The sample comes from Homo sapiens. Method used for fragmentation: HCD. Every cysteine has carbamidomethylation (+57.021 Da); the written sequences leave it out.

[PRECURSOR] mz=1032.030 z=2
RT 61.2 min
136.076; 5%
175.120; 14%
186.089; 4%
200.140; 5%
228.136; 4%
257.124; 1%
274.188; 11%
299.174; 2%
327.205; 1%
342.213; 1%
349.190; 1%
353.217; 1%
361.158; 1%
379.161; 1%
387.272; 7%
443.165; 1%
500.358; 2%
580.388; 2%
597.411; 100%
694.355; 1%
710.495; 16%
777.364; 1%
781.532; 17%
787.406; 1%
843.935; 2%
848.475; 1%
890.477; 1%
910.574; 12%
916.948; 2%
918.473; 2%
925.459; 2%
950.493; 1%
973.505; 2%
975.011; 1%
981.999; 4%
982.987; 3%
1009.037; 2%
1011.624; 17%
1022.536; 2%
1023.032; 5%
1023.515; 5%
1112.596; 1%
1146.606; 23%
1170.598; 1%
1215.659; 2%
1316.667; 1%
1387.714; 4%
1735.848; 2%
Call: [Acetyl]-GDNYRPFCTEALPLLVR
Match confidence: very high
Modified residues: acetylation on the N-terminus; Matched intensity: 70%; Backbone bonds with an ion: 9 of 16; Protein: Importin-5 (IPO5, O00410); Position in protein: 937-953; Taxon: Homo sapiens; Residues whose order the peaks leave open: G1-C8
Assigned peaks: 175.120 [y1], 274.188 [y2], 387.272 [y3], 500.358 [y4], 597.411 [y5], 710.495 [y6], 781.532 [y7], 910.574 [y8], 1011.624 [y9], 580.388 [y5-NH3], 973.505 [y16-H2O++], 1023.515 [precursor-NH3++], 136.076 [immonium Y]